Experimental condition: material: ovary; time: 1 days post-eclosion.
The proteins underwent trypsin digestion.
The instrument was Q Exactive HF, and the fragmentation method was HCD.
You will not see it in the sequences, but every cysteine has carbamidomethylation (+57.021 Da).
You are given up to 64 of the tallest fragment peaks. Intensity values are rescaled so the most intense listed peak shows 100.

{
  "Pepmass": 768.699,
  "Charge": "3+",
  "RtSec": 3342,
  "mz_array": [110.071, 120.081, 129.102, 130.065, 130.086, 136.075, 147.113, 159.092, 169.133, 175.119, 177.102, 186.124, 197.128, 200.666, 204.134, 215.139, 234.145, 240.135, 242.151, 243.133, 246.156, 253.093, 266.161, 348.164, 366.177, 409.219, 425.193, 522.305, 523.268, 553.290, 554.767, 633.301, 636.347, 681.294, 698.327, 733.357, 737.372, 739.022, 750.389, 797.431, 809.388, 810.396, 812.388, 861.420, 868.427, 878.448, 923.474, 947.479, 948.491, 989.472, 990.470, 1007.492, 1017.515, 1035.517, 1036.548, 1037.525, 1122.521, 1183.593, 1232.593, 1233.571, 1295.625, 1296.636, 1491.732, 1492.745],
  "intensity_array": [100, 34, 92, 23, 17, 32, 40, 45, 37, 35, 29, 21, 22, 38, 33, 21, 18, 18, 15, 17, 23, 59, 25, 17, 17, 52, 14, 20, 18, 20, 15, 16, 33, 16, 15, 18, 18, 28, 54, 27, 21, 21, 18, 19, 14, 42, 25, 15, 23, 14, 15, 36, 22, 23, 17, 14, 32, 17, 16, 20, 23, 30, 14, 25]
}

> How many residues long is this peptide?
It has 19 residues.

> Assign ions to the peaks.
immonium H = 110.071, y_6 = 750.389, y_3 = 409.219, immonium W = 159.092, y_7 = 878.448, y_8 = 1007.492, y_1 = 175.119, immonium F = 120.081, y_5 = 636.347, y_9 = 1122.521, immonium Y = 136.075, y_2 = 246.156, y_4 = 522.305, b_4 = 553.290, y_7-NH3 = 861.420, y_6-NH3 = 733.357, y_8-NH3 = 990.470, y_8-H2O = 989.472, b_3 = 425.193

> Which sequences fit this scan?
WTHKPFAADQDEQNNIYAR
Est. probability: 99%
Alternatives: none close

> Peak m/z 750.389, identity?
For m/z 750.389, the assignment is y_6: the last 6 residues (NNIYAR), charge 1+.

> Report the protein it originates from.
N-acyl-aliphatic-L-amino acid amidohydrolase (GEV33_014350, A0A8J6H5G1), residues 403 to 421.

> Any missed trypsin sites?
The peptide contains none.

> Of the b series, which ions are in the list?
b3 and b4.